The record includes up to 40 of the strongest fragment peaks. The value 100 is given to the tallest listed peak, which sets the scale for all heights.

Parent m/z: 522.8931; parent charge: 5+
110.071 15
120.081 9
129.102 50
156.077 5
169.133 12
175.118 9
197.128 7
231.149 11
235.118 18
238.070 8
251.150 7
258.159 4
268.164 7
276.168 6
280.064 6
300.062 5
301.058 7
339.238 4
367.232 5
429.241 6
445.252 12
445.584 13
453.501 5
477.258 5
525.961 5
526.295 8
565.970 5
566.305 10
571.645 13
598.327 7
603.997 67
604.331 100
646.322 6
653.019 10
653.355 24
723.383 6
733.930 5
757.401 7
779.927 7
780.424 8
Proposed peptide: QLQRKFPHLEFRSIRGNLNTR [highly likely]
Share of listed intensity explained: 56%
From protein: Porphobilinogen deaminase (HMBS, P08397)
Observed mass: 2609.429 Da
Labelled peaks: y1 175.118; y2 276.168; y11 3+ 445.252; y13 3+ 525.961; y14 3+ 571.645; y15 3+ 603.997; y16 3+ 653.019; y2-H2O 258.159; y12-NH3 2+ 723.383; y13-NH3 2+ 779.927; imm H 110.071; imm F 120.081; y11 3+ isotope 445.584; y13 3+ isotope 526.295; y15 3+ isotope 604.331; y13-NH3 2+ isotope 780.424

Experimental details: The specimen is from Homo sapiens. Fragmentation used: HCD.